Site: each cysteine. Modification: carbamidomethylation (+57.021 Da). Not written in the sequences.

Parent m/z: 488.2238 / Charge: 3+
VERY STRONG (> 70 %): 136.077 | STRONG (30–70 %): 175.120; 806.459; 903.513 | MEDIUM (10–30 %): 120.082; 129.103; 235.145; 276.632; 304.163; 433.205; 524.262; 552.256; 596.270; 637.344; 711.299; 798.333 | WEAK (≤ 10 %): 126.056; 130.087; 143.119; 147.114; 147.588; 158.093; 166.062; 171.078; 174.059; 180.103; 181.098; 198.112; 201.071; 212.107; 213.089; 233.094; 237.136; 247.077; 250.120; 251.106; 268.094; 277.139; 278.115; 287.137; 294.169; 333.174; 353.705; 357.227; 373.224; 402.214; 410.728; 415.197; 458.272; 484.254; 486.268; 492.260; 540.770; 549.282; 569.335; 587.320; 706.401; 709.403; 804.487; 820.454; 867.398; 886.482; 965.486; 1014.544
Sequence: HREELSDYEER
Match confidence: confident
Theoretical neutral mass: 1461.6484 Da
Precursor error: +0.8 ppm
Matched intensity: 49%
Cleavages seen: 9 of 10
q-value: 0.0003
Taxon: Homo sapiens
Assignments: y(1) +R (175.120), y(2) +E (304.163), y(3) +E (433.205), y(4) +Y (596.270), y(5) +D (711.299), y(6) +S (798.333), b(2) +HR (294.169), b(2)++ (147.588), b(3)++ +E (212.107), b(4) +E (552.256), b(4)++ (276.632), b(5)++ +L (333.174), b(7) +SD (867.398), y(1)-NH3 (158.093), y(2)-NH3 (287.137), y(3)-H2O (415.197), b(2)-NH3 (277.139), a(4) (524.262), Imm-Y (136.077)

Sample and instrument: Material from Homo sapiens was analysed. Protein cleavage by trypsin. Acquisition instrument: Q Exactive. The software merged each recognised isotope cluster into one peak at charge 1.